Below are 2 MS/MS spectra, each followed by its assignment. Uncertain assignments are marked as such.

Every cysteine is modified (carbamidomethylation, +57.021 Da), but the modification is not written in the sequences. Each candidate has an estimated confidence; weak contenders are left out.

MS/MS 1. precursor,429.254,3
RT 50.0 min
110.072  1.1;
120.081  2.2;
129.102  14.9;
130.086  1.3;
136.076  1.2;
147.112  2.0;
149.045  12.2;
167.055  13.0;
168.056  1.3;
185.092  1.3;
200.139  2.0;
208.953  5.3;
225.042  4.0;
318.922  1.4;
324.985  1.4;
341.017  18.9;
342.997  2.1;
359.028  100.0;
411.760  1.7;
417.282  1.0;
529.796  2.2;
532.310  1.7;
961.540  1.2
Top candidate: VKPSAASIDAAKK 0.90
Modifications: none | Theoretical neutral mass: 1284.7402 Da | Intensity explained: 13% | Residues the ladder does not order: V1-K2, S4-I8, A10-K12
Ions assigned:
110.072  1.1 = ?;
120.081  2.2 = ?;
129.102  14.9 = y(1)-H2O;
130.086  1.3 = y(1)-NH3;
136.076  1.2 = ?;
147.112  2.0 = y(1);
149.045  12.2 = ?;
167.055  13.0 = ?;
168.056  1.3 = ?;
185.092  1.3 = ?;
200.139  2.0 = ?;
208.953  5.3 = ?;
225.042  4.0 = ?;
318.922  1.4 = ?;
324.985  1.4 = ?;
341.017  18.9 = ?;
342.997  2.1 = ?;
359.028  100.0 = ?;
411.760  1.7 = ?;
417.282  1.0 = y(4);
529.796  2.2 = y(11)^2;
532.310  1.7 = y(5);
961.540  1.2 = y(10)

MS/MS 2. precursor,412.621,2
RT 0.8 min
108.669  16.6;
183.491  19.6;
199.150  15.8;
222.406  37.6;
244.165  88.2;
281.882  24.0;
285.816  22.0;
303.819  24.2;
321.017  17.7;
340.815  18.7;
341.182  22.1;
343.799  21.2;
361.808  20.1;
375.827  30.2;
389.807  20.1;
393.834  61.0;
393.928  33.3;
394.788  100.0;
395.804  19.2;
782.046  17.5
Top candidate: no peptide assigned

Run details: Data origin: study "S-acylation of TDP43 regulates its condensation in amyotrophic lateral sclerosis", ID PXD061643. Organism(s): Homo sapiens. The digest was prepared with trypsin. Instrument and fragmentation method: Q Exactive, HCD.